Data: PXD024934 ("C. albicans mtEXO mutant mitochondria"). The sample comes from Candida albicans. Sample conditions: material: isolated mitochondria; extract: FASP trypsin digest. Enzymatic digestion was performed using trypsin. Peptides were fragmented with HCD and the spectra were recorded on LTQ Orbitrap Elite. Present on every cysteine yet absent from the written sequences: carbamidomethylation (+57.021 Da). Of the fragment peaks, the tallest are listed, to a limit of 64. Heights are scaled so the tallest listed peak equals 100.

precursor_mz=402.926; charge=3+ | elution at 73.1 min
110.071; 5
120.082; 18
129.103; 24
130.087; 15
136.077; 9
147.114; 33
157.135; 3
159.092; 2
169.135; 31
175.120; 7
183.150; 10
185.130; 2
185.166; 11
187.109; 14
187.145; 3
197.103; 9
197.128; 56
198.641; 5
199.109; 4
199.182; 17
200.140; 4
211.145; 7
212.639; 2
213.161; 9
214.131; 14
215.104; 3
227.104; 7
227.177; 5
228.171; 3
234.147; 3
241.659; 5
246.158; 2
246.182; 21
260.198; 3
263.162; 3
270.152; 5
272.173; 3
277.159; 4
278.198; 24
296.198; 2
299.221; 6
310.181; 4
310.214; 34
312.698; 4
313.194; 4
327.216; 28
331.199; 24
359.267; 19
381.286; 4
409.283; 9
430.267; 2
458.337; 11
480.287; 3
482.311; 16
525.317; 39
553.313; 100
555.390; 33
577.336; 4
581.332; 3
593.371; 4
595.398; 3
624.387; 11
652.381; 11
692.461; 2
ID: GRLPEVPVIVK [99%]
PTMs: none
Source protein: Large ribosomal subunit protein uL15 (RPL28, A0A1D8PSC5)
Protein positions: 116-126
Observed mass: 1205.756 Da
Peak identities: y1-H2O 129.103 | y1-NH3 130.087 | y1 147.114 | internal VP-CO 169.135 | internal LP-CO 183.150 | internal VI-CO 185.166 | b2-NH3 197.103 | internal VP 197.128 | internal PE-CO 199.109 | internal LP 211.145 | b4(2+) 212.639 | internal VI 213.161 | b2 214.131 | internal PE 227.104 | y2-H2O 228.171 | y2 246.182 | b5(2+) 277.159 | y5(2+) 278.198 | internal VPV 296.198 | a3 299.221 | internal PVI 310.214 | b3 327.216 | y3 359.267 | internal VPVI 409.283 | y4 458.337 | a5 525.317 | b5 553.313 | y5 555.390 | a6 624.387 | b6 652.381